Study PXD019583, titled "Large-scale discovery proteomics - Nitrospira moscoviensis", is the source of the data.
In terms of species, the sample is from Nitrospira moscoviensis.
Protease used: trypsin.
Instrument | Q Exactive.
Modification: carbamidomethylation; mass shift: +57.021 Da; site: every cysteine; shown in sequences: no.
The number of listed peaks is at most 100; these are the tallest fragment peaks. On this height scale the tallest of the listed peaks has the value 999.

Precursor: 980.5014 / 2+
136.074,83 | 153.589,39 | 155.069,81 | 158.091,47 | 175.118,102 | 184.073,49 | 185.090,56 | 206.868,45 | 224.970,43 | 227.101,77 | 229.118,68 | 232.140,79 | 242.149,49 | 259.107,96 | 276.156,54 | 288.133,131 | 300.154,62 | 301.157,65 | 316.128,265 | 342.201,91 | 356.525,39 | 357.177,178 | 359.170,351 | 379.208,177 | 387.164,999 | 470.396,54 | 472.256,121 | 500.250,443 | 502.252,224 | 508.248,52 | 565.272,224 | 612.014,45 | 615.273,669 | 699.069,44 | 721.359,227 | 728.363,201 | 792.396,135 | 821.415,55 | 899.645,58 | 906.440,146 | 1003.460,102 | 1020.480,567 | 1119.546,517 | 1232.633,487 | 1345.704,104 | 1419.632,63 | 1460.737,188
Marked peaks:
m/z 158.09: y1-NH3
m/z 175.12: y1
m/z 229.12: internal LD
m/z 232.14: y2
m/z 242.15: internal GAL
m/z 259.11: b2
m/z 288.13: a3
m/z 300.15: internal ALD
m/z 316.13: b3
m/z 342.20: internal LDI
m/z 357.18: internal GALD
m/z 359.17: a4
m/z 379.21: y3
m/z 387.16: b4
m/z 472.26: a5
m/z 500.25: b5
m/z 508.25: y4
m/z 565.27: y5
m/z 615.27: b6
m/z 721.36: y7
m/z 728.36: b7
m/z 792.40: y8
m/z 906.44: y9
m/z 1003.46: y10-NH3
m/z 1020.48: y10
m/z 1119.55: y11
m/z 1232.63: y12
m/z 1345.70: y13
m/z 1460.74: y14
Leading candidate: [Gln->pyro-Glu]-QFGALDILVNNAGVGEFGR (90%)
Molecular formula: C88H134N24O27 | Matched intensity: 85% | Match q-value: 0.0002 | Source protein: 3-oxoacyl-[acyl-carrier-protein] reductase FabG (fabG, A0A0K2G7G5) | Location: 80-98 | Observed mass: 1958.988 Da | Residues the ladder does not order: Q1-F2, G13-V14